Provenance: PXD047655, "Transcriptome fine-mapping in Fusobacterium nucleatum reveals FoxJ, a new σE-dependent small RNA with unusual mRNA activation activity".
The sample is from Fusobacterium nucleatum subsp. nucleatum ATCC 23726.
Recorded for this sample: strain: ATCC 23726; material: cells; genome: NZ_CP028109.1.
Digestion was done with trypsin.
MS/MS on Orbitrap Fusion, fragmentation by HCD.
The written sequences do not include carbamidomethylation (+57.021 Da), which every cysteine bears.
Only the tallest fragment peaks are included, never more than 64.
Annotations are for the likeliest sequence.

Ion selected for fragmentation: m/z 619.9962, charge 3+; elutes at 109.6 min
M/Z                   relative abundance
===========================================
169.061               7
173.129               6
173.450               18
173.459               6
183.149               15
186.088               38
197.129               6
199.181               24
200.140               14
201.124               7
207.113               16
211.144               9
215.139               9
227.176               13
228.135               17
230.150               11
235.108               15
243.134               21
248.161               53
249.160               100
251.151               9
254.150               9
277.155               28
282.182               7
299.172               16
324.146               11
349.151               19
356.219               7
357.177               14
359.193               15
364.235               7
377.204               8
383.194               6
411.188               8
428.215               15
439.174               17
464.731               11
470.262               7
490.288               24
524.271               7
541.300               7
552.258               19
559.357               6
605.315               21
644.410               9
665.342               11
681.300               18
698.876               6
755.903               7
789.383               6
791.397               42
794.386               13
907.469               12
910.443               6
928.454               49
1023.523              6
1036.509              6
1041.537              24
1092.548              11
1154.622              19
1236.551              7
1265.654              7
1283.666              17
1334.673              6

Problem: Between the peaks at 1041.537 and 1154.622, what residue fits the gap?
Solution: The interval measures 113.085 and matches leucine or isoleucine (L/I), residue mass 113.084.

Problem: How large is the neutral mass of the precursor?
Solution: 1856.967 Da, obtained as 3 × (m/z − 1.00728).

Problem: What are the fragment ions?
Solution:
a2	249.160
y2	248.161
y7	928.454
y6	791.397
internal AN	186.088
b2	277.155
y8	1041.537
internal LL-CO	199.181
y4	490.288
internal LE	243.134
y5	605.315
internal YAN	349.151
internal LHWD	552.258
y9	1154.622
internal HWD	439.174
y10	1283.666
internal NL	228.135
internal YA-CO	207.113
internal ANL	299.172
internal YA	235.108
y3-H2O	359.193
internal ANLE	428.215
internal NLE	357.177
internal NL-CO	200.140
internal LL	227.176
y7^2+	464.731
y2-H2O	230.150
internal HW	324.146
internal LE-CO	215.139
internal LH	251.151
y3	377.204
internal LLH	364.235
y12^2+	755.903
internal LEL	356.219
internal NLEL	470.262
y10-H2O	1265.654
y7-H2O	910.443
y11^2+	698.876
y8-H2O	1023.523

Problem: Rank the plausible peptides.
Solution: IYANLELLHWDLETK
Probability: 99%
Also possible: nothing close

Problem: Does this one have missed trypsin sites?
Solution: Zero missed sites.

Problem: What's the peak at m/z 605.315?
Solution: Peak m/z 605.315 -> y5: the last 5 residues (DLETK), charge 1+.

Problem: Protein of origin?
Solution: Metal-dependent carboxypeptidase (taq, D5RE17), residues 15 to 29.